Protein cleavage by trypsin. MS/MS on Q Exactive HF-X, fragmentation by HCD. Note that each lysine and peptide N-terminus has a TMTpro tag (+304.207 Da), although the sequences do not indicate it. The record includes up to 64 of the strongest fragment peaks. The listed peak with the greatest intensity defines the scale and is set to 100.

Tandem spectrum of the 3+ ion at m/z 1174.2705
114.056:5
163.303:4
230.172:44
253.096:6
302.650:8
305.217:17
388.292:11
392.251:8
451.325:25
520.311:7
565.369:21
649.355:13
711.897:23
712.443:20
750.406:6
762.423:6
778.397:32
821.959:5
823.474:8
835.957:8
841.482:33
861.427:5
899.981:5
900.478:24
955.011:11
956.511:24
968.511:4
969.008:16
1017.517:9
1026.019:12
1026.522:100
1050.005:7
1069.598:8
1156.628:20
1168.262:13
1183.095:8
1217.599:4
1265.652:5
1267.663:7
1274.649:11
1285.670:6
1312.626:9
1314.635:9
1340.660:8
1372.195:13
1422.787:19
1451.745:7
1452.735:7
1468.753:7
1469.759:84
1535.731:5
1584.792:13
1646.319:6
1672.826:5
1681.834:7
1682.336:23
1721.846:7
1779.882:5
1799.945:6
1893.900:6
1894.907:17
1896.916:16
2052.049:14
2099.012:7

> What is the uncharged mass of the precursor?
3519.790 Da, from (m/z − 1.00728) × 3.

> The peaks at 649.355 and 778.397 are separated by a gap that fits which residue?
gap=129.042; residue=glutamate (E); residue mass=129.043

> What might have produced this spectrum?
1) SQEEPKDTFEHDPSESIDEFNK [99%]

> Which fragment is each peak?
{"internal HD": 253.096, "cleaved tag": 305.217, "b1": 392.251, "y1": 451.325, "b2": 520.311, "y2": 565.369, "b3": 649.355, "b7(2+)": 711.897, "y3": 712.443, "a4": 750.406, "b8(2+)": 762.423, "b4": 778.397, "y4-H2O": 823.474, "b9(2+)": 835.957, "y4": 841.482, "y12(2+)": 861.427, "b10(2+)": 900.478, "y5": 956.511, "b11(2+)": 969.008, "b12-H2O(2+)": 1017.517, "b12(2+)": 1026.522, "y15(2+)": 1050.005, "y6": 1069.598, "y7": 1156.628, "parent-H2O(3+)": 1168.262, "b15(2+)": 1183.095, "b16-H2O(2+)": 1217.599, "y8-H2O": 1267.663, "y8": 1285.670, "b18(2+)": 1340.660, "y18(2+)": 1372.195, "b7": 1422.787, "y10-H2O": 1451.745, "y10-NH3": 1452.735, "y10": 1469.759, "b21(2+)": 1535.731, "y11": 1584.792, "y12": 1721.846, "b10": 1799.945, "b12": 2052.049, "y15": 2099.012}

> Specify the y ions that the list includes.
y1, y2, y3, y4, y5, y6, y7, y8, y10, y11, y12, y15 and y18.

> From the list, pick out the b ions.
b1, b2, b3, b4, b7, b8, b9, b10, b11, b12, b15, b18 and b21.

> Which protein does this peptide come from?
Bcl-2-associated transcription factor 1 (Bclaf1, Q8K019), residues 183 to 204.